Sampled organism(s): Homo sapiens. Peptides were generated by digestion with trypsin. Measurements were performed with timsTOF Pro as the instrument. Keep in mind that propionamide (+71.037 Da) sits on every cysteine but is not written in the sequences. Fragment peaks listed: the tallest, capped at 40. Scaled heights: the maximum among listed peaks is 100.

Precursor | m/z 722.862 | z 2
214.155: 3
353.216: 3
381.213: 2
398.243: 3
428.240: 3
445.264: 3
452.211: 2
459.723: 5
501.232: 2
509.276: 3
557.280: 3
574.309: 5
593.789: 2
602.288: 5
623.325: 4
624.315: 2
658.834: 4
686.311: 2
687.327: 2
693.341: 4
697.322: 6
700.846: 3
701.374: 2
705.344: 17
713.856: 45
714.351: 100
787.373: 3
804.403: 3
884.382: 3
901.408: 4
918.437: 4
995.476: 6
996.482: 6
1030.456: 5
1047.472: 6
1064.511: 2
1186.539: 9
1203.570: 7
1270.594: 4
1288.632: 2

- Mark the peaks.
  445.264 [y3 +NRR], 574.309 [y4 +E], 804.403 [y6 +TE], 918.437 [y7 +N], 459.723 [y7 2+], 1047.472 [y8 +E], 1203.570 [y10 +GV], 602.288 [y10 2+], 658.834 [y11 2+ +I], 398.243 [b4], 1270.594 [b11], 428.240 [y3-NH3], 557.280 [y4-NH3], 686.311 [y5-NH3], 787.373 [y6-NH3], 901.408 [y7-NH3], 1030.456 [y8-NH3], 1186.539 [y10-NH3], 381.213 [b4-NH3], 509.276 [b5-H2O], 623.325 [b6-H2O], 214.155 [a2], 713.856 [p-H2O 2+], 714.351 [p-NH3 2+]

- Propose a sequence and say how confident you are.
  QIGVENTEENRR (confidence 99%)

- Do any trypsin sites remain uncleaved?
  1 in total, after R11.

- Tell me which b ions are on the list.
  b4 and b11.

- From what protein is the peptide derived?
  Fructose-bisphosphate aldolase C (ALDOC, P09972), residues 46 to 57.